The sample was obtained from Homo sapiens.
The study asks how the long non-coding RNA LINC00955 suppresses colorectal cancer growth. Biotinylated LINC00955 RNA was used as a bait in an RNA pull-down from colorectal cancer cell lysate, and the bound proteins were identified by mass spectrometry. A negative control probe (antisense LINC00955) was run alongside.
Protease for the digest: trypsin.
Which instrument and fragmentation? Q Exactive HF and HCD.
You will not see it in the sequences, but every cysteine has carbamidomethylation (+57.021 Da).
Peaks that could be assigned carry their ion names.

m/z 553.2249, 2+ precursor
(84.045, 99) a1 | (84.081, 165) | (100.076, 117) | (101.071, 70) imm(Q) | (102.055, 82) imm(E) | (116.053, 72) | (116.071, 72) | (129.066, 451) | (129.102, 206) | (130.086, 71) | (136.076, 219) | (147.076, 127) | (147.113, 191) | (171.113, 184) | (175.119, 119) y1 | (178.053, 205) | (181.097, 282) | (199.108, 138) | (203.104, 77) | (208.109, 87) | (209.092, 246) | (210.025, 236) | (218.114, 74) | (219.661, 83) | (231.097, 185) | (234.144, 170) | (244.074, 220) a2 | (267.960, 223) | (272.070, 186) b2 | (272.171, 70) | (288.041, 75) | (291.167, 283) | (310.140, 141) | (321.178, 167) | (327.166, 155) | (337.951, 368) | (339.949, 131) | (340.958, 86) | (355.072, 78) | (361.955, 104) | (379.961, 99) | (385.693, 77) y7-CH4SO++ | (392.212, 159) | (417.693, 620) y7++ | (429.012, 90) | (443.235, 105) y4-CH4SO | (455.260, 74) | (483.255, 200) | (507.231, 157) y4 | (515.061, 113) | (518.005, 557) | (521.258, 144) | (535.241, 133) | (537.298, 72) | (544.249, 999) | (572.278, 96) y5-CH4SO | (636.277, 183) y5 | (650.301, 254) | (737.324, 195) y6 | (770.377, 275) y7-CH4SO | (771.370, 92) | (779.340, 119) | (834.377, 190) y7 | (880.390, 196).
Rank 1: (-17.03)-QCPTENM(+15.99)AR, probability 99%
Modified residues: cyclisation to pyroglutamate on the N-terminus and oxidation on M7
Elemental formula: C42H68N14O17S2
Intensity explained: 23%
Cleavages seen: 5 of 8
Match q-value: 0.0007
From protein: U4/U6 small nuclear ribonucleoprotein Prp3 (PRPF3, O43395)
Species: Homo sapiens
Observed mass: 1104.435 Da
Order taken from the database: Q1-C2, N6-A8
Apparently also in the isolation window: QPTEEEASSK, charge 2, m/z 553.25; its peaks: 147.113 = y1 | 234.144 = y2 | 321.178 = y3 | 327.166 = b3 | 392.212 = y4 | 521.258 = y5 | 650.301 = y6 | 779.340 = y7 | 880.390 = y8